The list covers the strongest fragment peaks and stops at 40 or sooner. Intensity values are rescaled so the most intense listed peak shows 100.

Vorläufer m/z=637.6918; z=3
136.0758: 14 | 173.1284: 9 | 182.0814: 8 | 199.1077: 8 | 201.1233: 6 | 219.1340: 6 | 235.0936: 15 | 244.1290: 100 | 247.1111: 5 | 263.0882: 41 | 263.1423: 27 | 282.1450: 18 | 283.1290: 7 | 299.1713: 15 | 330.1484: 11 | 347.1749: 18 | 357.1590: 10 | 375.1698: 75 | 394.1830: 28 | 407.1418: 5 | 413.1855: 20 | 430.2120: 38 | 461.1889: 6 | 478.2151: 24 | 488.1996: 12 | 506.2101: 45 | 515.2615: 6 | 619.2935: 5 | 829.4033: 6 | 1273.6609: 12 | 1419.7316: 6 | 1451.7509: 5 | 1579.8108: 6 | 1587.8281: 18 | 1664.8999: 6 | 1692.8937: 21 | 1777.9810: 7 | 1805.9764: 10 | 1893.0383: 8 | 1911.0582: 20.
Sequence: DSFKLQTKEFQVLKSL - weak
Interpreted peaks:
mz,ion
219.1340,y_2
1451.7509,b_12
201.1233,y_2-H2O
1911.0582,parent

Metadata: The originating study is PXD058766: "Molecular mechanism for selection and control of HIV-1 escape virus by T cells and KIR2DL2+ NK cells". The study's record names Homo sapiens and Human immunodeficiency virus 1. Sample conditions: strain: CD4.221-C*12:02; material: B lymphoblastoid cells; treatment: HIV-1 NL4-3 PolV472A infection; genotype: virus Pol V472A mutant; time: 3 days post infection; extract: HLA class I peptides (W6/32 immunoprecipitation); fraction: even fraction pool. Undigested sample; no protease applied. Mass spectrometer: Q Exactive HF.